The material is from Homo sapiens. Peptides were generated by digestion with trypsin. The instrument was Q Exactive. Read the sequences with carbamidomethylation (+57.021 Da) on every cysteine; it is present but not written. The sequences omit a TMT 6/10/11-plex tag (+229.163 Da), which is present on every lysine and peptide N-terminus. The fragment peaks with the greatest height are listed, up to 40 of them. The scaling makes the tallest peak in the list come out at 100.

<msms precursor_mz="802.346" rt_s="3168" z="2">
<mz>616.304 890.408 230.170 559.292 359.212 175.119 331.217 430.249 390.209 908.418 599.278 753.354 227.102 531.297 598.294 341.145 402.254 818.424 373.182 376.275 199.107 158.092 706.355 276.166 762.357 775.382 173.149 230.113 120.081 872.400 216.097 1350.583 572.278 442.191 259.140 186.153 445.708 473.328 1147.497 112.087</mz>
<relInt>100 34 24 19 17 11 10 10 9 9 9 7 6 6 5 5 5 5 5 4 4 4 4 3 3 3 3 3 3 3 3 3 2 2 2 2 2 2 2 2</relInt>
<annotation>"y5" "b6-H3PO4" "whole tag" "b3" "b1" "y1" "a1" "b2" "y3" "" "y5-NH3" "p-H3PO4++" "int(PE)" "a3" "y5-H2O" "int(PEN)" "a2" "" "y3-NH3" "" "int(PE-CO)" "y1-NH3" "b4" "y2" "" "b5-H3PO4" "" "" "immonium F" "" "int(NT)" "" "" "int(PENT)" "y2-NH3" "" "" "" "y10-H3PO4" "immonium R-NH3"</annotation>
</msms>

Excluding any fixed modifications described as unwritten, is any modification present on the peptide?
Yes. Modification(s): phosphorylation on S5.

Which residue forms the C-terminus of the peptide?
R, arginine.

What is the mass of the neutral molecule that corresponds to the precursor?
1602.677 Da, the result of (m/z minus 1.00728) times 2.

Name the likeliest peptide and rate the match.
EAEFS(+79.97)DPENTR [firm]

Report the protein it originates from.
RNA-binding protein 20 (RBM20, Q5T481), residues 872 to 882.